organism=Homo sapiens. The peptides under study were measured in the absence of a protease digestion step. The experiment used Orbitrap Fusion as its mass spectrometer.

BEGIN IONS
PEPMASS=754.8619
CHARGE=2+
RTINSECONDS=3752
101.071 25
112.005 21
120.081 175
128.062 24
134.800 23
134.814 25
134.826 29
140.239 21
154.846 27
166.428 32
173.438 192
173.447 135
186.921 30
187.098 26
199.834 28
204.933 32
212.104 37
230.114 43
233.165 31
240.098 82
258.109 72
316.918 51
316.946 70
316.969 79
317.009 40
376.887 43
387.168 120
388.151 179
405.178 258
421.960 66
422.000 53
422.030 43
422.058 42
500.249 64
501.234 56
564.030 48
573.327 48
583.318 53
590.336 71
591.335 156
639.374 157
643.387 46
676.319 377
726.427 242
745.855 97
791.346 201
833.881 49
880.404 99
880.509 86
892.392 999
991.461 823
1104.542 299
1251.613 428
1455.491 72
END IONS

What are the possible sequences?
QEFLVTDNSRNW (prob. 99%)

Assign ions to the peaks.
ion	m/z
a1	101.071
F immonium	120.081
a2	230.114
b2-H2O	240.098
b2	258.109
b3-H2O	387.168
b3-NH3	388.151
b3	405.178
b4-H2O	500.249
b4-NH3	501.234
y5	676.319
p-H2O^2+	745.855
y6	791.346
y7	892.392
y8	991.461
y9	1104.542
y10	1251.613

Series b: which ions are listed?
b2 and b3.

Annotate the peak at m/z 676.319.
m/z 676.319 is labelled y5, which refers to the last 5 residues (NSRNW), charge 1+.

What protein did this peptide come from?
Serine/threonine-protein phosphatase 4 regulatory subunit 1 (PPP4R1, Q8TF05), residues 745 to 756.

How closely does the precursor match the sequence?
Calculated m/z: 754.8601; error: +2.4 ppm.